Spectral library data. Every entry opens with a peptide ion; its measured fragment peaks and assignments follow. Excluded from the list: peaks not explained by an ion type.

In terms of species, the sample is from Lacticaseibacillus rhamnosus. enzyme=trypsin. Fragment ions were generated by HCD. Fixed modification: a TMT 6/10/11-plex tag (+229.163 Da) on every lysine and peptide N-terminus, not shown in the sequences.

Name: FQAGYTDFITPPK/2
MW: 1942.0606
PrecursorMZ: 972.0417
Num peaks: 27
120.081 4 Imm-F
230.170 30 intact tag
349.244 7 a(1)
376.276 26 y(1)
377.237 13 b(1)
473.328 18 y(2)
477.302 4 a(2)
505.297 21 b(2)
552.372 4 y(3)-H2O
570.382 100 y(3)
576.336 16 b(3)
633.356 11 b(4)
671.430 27 y(4)
768.420 3 a(5)
796.422 11 b(5)
897.469 5 b(6)
931.583 6 y(6)
963.535 5 precursor-NH3^2+
1012.496 30 b(7)
1131.571 4 a(8)
1159.567 13 b(8)
1244.648 4 a(9)
1272.654 18 b(9)
1355.690 4 b(10)-H2O
1356.675 6 b(10)-NH3
1373.695 15 b(10)
1374.702 21 b(10) iso1
Assignment confidence: 99%

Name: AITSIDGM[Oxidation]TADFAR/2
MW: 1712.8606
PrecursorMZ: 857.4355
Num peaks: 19
175.119 10 y(1)
230.170 11 intact tag
273.213 6 a(1)
301.207 14 b(1)
386.296 5 a(2)
393.225 19 y(3)
414.292 13 b(2)
491.211 3 y(9)-H2O^2+
515.342 7 b(3)
579.288 5 y(5)
602.372 3 b(4)
715.456 5 b(5)
820.392 15 y(8)-CH4SO
825.439 81 precursor-CH4SO^2+
825.940 100 precursor-CH4SO^2+ iso1
830.483 10 b(6)
1236.586 6 y(12)-CH4SO
1257.655 4 b(11)-CH4SO
1349.674 4 y(13)-CH4SO
Assignment confidence: 99%